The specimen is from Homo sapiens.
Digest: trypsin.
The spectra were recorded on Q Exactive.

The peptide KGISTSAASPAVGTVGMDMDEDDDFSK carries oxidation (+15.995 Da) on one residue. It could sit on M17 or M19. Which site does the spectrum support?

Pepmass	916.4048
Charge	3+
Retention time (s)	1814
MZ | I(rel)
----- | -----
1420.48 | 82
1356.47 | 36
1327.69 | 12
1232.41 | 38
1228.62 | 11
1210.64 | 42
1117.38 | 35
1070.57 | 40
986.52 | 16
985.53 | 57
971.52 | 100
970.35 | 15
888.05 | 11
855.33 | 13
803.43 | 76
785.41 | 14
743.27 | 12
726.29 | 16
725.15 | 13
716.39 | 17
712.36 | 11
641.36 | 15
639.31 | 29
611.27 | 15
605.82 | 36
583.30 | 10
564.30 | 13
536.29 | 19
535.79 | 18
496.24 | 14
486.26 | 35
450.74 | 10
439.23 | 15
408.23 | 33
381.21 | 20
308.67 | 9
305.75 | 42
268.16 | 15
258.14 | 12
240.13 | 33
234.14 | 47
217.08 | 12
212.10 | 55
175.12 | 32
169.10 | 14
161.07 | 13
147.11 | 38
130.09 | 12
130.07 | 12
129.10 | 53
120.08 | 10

A modification at M19 accounts for y9 at 1117.38 and y10 at 1232.41, whereas one at M17 does not. So it is M19: KGISTSAASPAVGTVGMDM[Oxidation]DEDDDFSK.

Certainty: 0.95
Assignments:
b11	971.52
y12	1420.48
b9	803.43
y1-H2O	129.10
y2	234.14
b14-H2O	1210.64
b12	1070.57
y1	147.11
y10	1232.41
b14-H2O(2+)	605.82
y9	1117.38
b11(2+)	486.26
GIS-H2O internal	240.13
y3	381.21
b12(2+) iso1	536.29
b12(2+)	535.79
b8	716.39
y6	726.29
PAV internal	268.16
y8	970.35
y5	611.27
y4	496.24
b2-NH3	169.10
b9-H2O	785.41
y7	855.33
b13(2+)	564.30
y1-NH3	130.09
GIS internal	258.14
Imm-F	120.08
b10(2+)	450.74